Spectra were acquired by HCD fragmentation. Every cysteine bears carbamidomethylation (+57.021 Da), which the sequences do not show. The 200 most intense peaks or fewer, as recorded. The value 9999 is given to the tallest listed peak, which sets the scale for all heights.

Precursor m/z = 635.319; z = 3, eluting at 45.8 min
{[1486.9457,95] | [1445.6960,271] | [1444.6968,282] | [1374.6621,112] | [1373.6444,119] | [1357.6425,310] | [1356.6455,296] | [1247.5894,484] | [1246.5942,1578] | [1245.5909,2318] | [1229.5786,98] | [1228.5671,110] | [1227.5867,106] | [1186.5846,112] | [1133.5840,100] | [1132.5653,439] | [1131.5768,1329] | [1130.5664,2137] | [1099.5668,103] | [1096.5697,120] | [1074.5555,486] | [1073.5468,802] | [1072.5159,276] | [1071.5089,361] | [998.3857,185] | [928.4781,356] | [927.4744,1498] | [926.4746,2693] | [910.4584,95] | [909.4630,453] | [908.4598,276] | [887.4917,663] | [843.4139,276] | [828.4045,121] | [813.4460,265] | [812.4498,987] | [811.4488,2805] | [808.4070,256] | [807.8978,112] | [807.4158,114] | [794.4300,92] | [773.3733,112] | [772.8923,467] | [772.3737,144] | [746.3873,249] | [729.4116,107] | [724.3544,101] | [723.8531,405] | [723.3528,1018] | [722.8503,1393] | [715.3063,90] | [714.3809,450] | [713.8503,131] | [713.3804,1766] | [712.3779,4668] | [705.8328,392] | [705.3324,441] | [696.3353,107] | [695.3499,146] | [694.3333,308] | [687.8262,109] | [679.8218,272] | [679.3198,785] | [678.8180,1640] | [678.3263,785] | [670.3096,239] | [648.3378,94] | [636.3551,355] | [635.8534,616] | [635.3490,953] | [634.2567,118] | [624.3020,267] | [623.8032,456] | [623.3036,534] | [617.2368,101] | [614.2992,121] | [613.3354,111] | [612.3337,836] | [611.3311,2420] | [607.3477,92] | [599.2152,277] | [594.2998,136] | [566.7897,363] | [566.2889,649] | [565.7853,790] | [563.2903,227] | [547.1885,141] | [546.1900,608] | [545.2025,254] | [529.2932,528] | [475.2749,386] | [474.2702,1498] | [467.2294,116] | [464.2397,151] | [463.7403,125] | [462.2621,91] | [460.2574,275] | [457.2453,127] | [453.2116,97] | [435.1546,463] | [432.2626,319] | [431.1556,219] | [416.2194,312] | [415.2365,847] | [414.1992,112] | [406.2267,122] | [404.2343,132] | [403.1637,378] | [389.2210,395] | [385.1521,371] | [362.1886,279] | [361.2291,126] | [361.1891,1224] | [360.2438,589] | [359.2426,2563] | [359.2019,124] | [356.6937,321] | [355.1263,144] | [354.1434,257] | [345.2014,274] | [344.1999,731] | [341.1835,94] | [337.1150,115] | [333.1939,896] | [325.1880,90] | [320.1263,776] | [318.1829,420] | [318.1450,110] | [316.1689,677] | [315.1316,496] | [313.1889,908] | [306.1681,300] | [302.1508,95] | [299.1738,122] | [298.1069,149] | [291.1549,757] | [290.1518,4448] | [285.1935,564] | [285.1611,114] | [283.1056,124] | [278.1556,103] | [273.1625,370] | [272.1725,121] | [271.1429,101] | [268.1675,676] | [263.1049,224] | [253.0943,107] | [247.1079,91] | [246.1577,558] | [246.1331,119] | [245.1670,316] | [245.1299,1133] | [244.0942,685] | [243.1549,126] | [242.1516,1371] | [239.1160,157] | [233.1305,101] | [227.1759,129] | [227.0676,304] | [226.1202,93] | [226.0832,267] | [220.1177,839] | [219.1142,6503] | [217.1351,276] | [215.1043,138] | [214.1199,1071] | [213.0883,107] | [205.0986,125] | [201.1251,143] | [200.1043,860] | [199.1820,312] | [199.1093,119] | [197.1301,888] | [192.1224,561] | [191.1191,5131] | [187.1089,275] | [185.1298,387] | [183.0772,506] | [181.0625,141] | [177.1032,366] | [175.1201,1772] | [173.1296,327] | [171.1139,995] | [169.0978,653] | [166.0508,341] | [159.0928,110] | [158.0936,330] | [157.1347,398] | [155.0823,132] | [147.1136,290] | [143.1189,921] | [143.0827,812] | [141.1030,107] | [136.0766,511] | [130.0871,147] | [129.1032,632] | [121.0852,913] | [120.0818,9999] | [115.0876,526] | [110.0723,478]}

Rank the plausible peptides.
{"FAAAVAQDGFN[+0.9840]VTHDLAR": "99%"}

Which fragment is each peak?
175.1201 [y1]; 246.1577 [y2]; 359.2426 [y3]; 474.2702 [y4]; 611.3311 [y5]; 306.1681 [y5++]; 712.3779 [y6]; 356.6937 [y6++]; 811.4488 [y7]; 406.2267 [y7++]; 926.4746 [y8]; 463.7403 [y8++]; 1073.5468 [y9]; 1130.5664 [y10]; 565.7853 [y10++]; 1245.5909 [y11]; 623.3036 [y11++]; 1373.6444 [y12]; 1444.6968 [y13]; 722.8503 [y13++]; 807.8978 [y15++]; 843.4139 [y16++]; 219.1142 [b2]; 290.1518 [b3]; 361.1891 [b4]; 460.2574 [b5]; 158.0936 [y1-NH3]; 457.2453 [y4-NH3]; 594.2998 [y5-NH3]; 695.3499 [y6-NH3]; 794.4300 [y7-NH3]; 908.4598 [y8-H2O]; 1227.5867 [y11-H2O]; 1228.5671 [y11-NH3]; 614.2992 [y11-H2O++]; 678.3263 [y12-H2O++]; 678.8180 [y12-NH3++]; 713.8503 [y13-H2O++]; 191.1191 [a2]; 333.1939 [a4]; 432.2626 [a5]; 115.0876 [internal AA-CO]; 143.0827 [internal AA]; 143.1189 [internal AV-CO]; 157.1347 [internal LA-CO]; 171.1139 [internal AV]; 173.1296 [internal VT-CO]; 177.1032 [internal GF-CO]; 185.1298 [internal LA]; 187.1089 [internal N[+0.9840]V-CO]; 200.1043 [internal AQ]; 201.1251 [internal VT]; 205.0986 [internal GF]; 214.1199 [internal AAA]; 215.1043 [internal N[+0.9840]V]; 239.1160 [internal TH]; 242.1516 [internal AAV]; 244.0942 [internal QD]; 253.0943 [internal HD]; 263.1049 [internal FN[+0.9840]]; 299.1738 [internal VAQ]; 313.1889 [internal AAAV]; 315.1316 [internal AQD]; 320.1263 [internal DGF]; 354.1434 [internal THD]; 414.1992 [internal VAQD]; 435.1546 [internal DGFN[+0.9840]]; 453.2116 [internal N[+0.9840]VTH]; 467.2294 [internal THDL]; 110.0723 [imm(H)]; 120.0818 [imm(F)]; 121.0852 [imm(F) isotope]; 192.1224 [a2 isotope]; 220.1177 [b2 isotope]; 243.1549 [internal AAV isotope]; 291.1549 [b3 isotope]; 360.2438 [y3 isotope]; 362.1886 [b4 isotope]; 475.2749 [y4 isotope]; 566.2889 [y10++ isotope]; 566.7897 [y10++ 2nd isotope]; 612.3337 [y5 isotope]; 613.3354 [y5 2nd isotope]; 623.8032 [y11++ isotope]; 624.3020 [y11++ 2nd isotope]; 679.3198 [y12-NH3++ isotope]; 679.8218 [y12-NH3++ 2nd isotope]; 713.3804 [y6 isotope]; 714.3809 [y6 2nd isotope]; 723.3528 [y13++ isotope]; 723.8531 [y13++ 2nd isotope]; 724.3544 [y13++ 3rd isotope]; 812.4498 [y7 isotope]; 813.4460 [y7 2nd isotope]; 927.4744 [y8 isotope]; 928.4781 [y8 2nd isotope]; 1074.5555 [y9 isotope]; 1131.5768 [y10 isotope]; 1229.5786 [y11-NH3 isotope]; 1246.5942 [y11 isotope]; 1247.5894 [y11 2nd isotope]; 1445.6960 [y13 isotope]

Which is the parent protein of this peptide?
Glutathione hydrolase 7 (GGT7, Q9UJ14), residues 257 to 274.

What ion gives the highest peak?
m/z 120.0818 is assigned as imm(F), that is, the immonium ion of phenylalanine.

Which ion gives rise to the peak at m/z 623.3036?
m/z 623.3036: y11++, the last 11 residues (DGFNVTHDLAR), charge 2+.